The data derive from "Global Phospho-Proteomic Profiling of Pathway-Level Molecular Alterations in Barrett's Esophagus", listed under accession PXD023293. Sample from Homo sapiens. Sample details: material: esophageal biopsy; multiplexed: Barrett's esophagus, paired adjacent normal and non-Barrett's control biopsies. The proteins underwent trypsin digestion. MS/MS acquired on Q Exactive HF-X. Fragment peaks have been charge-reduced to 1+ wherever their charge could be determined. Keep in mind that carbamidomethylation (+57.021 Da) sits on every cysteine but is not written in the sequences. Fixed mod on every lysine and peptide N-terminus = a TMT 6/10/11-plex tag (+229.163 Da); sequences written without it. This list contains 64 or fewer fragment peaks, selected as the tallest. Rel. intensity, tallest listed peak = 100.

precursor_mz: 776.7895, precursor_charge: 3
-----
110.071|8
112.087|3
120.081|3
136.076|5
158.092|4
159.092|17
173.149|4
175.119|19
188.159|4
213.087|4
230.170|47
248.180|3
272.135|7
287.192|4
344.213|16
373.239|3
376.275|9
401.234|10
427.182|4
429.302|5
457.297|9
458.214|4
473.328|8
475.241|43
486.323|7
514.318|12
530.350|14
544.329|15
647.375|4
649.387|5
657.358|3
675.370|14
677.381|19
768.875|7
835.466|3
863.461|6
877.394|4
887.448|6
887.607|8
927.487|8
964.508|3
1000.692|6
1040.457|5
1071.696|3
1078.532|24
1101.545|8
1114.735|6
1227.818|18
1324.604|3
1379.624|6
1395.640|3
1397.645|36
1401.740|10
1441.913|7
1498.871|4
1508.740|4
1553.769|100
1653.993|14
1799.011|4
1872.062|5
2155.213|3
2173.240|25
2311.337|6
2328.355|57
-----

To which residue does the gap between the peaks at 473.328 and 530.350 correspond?
With a residue mass of 57.021, glycine (G) matches the gap of 57.022.

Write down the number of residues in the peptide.
15 residues long.

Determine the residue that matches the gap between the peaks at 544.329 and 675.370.
A residue mass of 131.040, that of methionine (M), matches the observed gap of 131.041.

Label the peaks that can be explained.
- y_1, 376.275
- y_2, 473.328
- y_3, 530.350
- y_4, 887.607
- y_5, 1000.692
- y_6, 1114.735
- y_7, 1227.818
- y_9, 1441.913
- y_11, 1653.993
- y_13, 1872.062
- b_1, 344.213
- b_2, 457.297
- b_3, 544.329
- b_4, 675.370
- b_6, 887.448
- b_8, 1101.545
- b_12, 1799.011
- b_4-H2O, 657.358
- a_2, 429.302
- a_4, 647.375
- parent, 2328.355
- int PDVD, 427.182
- cleaved tag, 230.170

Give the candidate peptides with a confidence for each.
NISMPDVDLNLKGPK
Confidence: almost certain, 99%